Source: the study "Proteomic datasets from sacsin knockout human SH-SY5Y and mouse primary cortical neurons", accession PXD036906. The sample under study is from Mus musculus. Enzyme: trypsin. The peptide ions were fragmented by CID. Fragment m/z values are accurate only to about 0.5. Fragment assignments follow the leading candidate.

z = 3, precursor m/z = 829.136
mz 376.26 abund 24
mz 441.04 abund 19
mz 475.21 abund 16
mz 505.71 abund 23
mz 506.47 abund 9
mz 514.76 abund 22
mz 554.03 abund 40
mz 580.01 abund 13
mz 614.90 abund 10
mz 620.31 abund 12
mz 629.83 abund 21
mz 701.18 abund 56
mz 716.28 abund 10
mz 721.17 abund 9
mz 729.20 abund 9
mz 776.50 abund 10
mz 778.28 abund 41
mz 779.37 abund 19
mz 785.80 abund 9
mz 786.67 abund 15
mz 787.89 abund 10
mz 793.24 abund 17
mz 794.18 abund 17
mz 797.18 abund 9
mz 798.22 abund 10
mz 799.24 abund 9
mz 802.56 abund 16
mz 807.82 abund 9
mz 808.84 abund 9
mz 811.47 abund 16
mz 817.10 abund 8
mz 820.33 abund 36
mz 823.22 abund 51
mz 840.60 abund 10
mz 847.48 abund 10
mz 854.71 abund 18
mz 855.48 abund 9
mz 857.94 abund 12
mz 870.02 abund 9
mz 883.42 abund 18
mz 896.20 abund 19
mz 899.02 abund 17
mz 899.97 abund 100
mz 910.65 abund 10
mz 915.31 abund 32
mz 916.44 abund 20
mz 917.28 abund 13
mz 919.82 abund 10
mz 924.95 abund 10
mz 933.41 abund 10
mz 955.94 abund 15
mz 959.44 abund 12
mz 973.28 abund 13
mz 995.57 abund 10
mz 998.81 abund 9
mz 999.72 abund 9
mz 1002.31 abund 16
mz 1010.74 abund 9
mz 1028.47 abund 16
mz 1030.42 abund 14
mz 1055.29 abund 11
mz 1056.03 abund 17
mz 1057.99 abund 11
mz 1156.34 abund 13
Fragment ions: 823.22 (p-H2O+++) | 778.28 (y5+) | 915.31 (y6+) | 376.26 (y1+) | 629.83 (b10++) | 916.44 (y6+ isotope) | 779.37 (y5+ isotope) | 1028.47 (y7+ or b8+) | 620.31 (y3+) | 933.41 (b16++) | 785.80 (b13++)
What it could be:
- (+229.16)-AALAEITEMVAQLHGTMIK(+229.16) 0.99
PTMs: a TMT 6/10/11-plex tag on the N-terminus and a TMT 6/10/11-plex tag on K19; Formula: C104[13C]8H191N25[15N]2O31S2; Calculated monoisotopic mass: 2484.3850 Da; Cleavages seen: 5 of 18; Protein: FERM, ARHGEF and pleckstrin domain-containing protein 1 (Farp1, F8VPU2); Species: Mus musculus; Neutral mass: 2484.386 Da